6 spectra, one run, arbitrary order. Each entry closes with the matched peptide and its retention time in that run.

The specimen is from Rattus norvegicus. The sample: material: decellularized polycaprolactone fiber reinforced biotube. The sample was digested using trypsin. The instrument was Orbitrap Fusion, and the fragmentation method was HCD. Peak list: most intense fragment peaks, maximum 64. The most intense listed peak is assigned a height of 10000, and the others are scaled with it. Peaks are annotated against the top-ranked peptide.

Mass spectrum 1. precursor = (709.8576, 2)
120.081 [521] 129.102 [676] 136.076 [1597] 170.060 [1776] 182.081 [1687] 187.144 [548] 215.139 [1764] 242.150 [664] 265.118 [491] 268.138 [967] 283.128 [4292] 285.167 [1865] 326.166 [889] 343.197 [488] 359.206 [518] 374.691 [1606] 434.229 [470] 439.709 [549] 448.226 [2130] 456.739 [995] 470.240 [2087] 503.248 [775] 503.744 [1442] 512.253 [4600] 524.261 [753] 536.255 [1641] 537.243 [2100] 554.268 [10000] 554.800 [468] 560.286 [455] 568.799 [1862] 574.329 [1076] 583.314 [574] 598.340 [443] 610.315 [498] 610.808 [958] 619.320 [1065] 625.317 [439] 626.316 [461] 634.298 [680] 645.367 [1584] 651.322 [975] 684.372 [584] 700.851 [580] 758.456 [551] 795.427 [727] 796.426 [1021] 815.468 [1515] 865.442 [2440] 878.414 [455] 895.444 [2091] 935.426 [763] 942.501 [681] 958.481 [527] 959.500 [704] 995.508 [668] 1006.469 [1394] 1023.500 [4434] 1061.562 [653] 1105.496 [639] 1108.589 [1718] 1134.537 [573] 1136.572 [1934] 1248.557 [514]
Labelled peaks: 182.081 y1, 283.128 y2, 865.442 y7, 1134.537 y10, 285.167 b2, 554.268 b5, 651.322 b6, 326.166 b6^2+, 374.691 b7^2+, 895.444 b8, 448.226 b8^2+, 1023.500 b9, 512.253 b9^2+, 1136.572 b10, 568.799 b10^2+, 619.320 b11^2+, 265.118 y2-18, 268.138 b2-17, 536.255 b5-18, 537.243 b5-17, 634.298 b6-17, 878.414 b8-17, 439.709 b8-17^2+, 1006.469 b9-17, 503.248 b9-18^2+, 503.744 b9-17^2+, 560.286 b10-17^2+, 610.315 b11-18^2+, 610.808 b11-17^2+, 995.508 a9, 1108.589 a10, 700.851 p-18^2+, 187.144 internal IT-28, 215.139 internal IT, 242.150 internal QI, 343.197 internal QIT, 470.240 internal PPFQ, 684.372 internal PPFQIT, 120.081 imm(F), 136.076 imm(Y)
Best hit: QRPGDPPFQITY (firm, 99%)
RT (min): 60.7

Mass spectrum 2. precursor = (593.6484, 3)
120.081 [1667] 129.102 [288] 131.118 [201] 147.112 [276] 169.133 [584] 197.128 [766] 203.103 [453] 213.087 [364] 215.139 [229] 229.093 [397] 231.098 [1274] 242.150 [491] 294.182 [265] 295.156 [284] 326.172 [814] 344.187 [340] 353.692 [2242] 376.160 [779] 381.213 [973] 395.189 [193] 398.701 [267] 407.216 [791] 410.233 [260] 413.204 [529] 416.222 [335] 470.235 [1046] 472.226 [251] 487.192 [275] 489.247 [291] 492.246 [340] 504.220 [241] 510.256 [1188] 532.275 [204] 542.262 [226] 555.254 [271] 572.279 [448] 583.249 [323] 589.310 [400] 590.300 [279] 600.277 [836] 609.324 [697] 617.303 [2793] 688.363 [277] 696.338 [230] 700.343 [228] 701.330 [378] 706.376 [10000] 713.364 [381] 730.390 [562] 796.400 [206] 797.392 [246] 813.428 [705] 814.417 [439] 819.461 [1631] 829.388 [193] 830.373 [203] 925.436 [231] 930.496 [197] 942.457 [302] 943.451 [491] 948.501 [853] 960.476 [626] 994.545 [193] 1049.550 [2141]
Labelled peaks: 147.112 y1, 294.182 y2, 381.213 y3, 510.256 y4, 609.324 y5, 706.376 y6, 353.692 y6^2+, 819.461 y7, 410.233 y7^2+, 948.501 y8, 1049.550 y9, 242.150 b2, 470.235 b4, 617.303 b5, 730.390 b6, 960.476 b8, 129.102 y1-18, 492.246 y4-18, 688.363 y6-18, 930.496 y8-18, 600.277 b5-17, 713.364 b6-17, 813.428 b7-18, 943.451 b8-17, 589.310 a5, 169.133 internal PV-28, 197.128 internal PV, 203.103 internal TE-28, 213.087 internal TE-18, 215.139 internal IT, 229.093 internal NN, 231.098 internal TE, 326.172 internal PVE, 376.160 internal NNF, 413.204 internal PVES, 489.247 internal NNFI, 504.220 internal QNNF, 120.081 imm(F)
Best hit: LQNNFITELPVESFK (firm, 99%)
RT (min): 82.3

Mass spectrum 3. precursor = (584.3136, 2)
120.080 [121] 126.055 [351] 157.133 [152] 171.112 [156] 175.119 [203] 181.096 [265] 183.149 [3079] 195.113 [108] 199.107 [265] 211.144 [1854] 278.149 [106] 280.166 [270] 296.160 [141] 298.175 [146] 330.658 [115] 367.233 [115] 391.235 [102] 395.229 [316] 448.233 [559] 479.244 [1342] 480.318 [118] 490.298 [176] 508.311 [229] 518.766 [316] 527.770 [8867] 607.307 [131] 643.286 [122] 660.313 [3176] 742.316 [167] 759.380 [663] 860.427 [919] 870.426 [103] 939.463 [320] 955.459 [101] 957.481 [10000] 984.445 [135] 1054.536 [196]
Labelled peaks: 175.119 y1, 448.233 y3, 660.313 y5, 330.658 y5^2+, 759.380 y6, 860.427 y7, 957.481 y8, 479.244 y8^2+, 1054.536 y9, 527.770 y9^2+, 211.144 b2, 508.311 b5, 643.286 y5-17, 939.463 y8-18, 518.766 y9-18^2+, 391.235 b4-18, 490.298 b5-18, 183.149 a2, 480.318 a5, 171.112 internal PT-28, 181.096 internal PT-18, 195.113 internal PP, 199.107 internal PT, 278.149 internal PPT-18, 280.166 internal PTV-18, 296.160 internal PPT, 298.175 internal PTV, 395.229 internal PPTV, 607.307 internal PPTVPD
Best hit: LPPTVPDC[+57.0215]LR (firm, 99%)
RT (min): 45.0

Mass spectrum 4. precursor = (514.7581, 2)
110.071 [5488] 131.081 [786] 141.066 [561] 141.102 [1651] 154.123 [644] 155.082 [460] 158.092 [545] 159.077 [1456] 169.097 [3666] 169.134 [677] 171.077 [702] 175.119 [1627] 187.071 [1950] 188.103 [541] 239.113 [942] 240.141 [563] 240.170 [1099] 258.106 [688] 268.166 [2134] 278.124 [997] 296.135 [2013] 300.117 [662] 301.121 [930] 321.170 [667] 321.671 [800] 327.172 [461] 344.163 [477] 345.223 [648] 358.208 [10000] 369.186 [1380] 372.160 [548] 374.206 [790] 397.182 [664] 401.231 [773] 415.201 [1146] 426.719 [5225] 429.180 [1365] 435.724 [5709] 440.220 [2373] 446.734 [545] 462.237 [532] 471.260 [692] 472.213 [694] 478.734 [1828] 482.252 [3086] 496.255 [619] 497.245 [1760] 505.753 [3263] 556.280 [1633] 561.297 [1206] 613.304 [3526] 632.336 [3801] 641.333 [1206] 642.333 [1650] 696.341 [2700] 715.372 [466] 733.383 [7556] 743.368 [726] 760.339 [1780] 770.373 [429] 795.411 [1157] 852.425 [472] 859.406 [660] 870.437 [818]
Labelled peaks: 175.119 y1, 345.223 y3, 561.297 y5, 632.336 y6, 733.383 y7, 870.437 y8, 435.724 y8^2+, 159.077 b2, 296.135 b3, 397.182 b4, 158.092 y1-17, 715.372 y7-18, 852.425 y8-18, 426.719 y8-18^2+, 462.237 y9-18^2+, 141.066 b2-18, 278.124 b3-18, 131.081 a2, 369.186 a4, 505.753 p-18^2+, 187.071 internal EG, 239.113 internal HT, 110.071 imm(H)
Best hit: SAHTASEGLR (firm, 99%)
RT (min): 7.6

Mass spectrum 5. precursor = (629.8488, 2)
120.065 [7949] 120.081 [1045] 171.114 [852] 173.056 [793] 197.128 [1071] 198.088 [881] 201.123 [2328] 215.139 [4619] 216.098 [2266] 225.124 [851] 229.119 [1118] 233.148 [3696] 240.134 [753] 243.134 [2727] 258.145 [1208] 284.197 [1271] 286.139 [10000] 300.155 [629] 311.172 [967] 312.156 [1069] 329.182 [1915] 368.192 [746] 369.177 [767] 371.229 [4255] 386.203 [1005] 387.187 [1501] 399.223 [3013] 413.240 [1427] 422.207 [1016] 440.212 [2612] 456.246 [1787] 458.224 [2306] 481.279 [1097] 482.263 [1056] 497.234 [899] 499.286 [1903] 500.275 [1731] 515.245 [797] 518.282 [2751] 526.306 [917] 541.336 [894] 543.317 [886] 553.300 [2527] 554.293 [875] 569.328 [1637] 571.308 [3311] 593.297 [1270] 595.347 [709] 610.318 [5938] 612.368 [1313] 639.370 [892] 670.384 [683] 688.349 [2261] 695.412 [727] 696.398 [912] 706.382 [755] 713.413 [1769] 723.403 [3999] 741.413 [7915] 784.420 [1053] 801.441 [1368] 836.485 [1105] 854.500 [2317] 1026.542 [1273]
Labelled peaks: 120.065 y1, 233.148 y2, 518.282 y5, 243.134 b2, 458.224 b4, 571.308 b5, 741.413 b7, 854.500 b8, 1026.542 b10, 387.187 y4-18, 500.275 y5-18, 670.384 y7-18, 225.124 b2-18, 312.156 b3-18, 440.212 b4-18, 553.300 b5-18, 610.318 b6-18, 723.403 b7-18, 836.485 b8-18, 215.139 a2, 713.413 a7, 171.114 internal LG, 173.056 internal GD, 198.088 internal SQ-18, 201.123 internal IS, 216.098 internal SQ, 229.119 internal DI, 284.197 internal LGI, 286.139 internal IGD, 311.172 internal ISQ-18, 329.182 internal ISQ, 386.203 internal SQLG, 399.223 internal IIGD
Best hit: EISQLGIIGDIT (firm, 99%)
RT (min): 84.4

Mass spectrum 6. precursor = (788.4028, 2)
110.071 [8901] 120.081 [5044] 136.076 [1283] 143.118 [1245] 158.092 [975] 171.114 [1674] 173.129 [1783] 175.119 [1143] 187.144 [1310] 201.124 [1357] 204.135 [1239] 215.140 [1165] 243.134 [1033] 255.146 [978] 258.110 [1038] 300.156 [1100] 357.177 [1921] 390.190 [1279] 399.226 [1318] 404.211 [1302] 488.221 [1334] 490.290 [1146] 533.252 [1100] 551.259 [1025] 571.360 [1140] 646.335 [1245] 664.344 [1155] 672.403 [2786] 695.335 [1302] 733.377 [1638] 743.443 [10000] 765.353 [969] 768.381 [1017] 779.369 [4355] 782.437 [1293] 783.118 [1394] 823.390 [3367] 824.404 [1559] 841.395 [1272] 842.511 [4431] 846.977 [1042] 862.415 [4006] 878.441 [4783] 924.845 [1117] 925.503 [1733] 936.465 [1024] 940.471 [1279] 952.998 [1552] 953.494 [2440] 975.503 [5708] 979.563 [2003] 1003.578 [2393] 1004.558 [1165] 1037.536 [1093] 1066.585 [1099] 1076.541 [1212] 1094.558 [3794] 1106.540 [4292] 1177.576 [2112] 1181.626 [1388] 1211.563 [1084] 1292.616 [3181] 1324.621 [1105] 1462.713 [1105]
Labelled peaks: 204.135 y2, 404.211 y4, 533.252 y5, 646.335 y6, 733.377 y7, 862.415 y8, 975.503 y9, 1106.540 y10, 1177.576 y11, 1292.616 y12, 1462.713 y14, 171.114 b2, 399.226 b4, 143.118 a2, 258.110 internal AEG, 300.156 internal IDA, 357.177 internal GIDA
Best hit: IGIDAMLESLEAEGK (firm, 99%)
RT (min): 85.8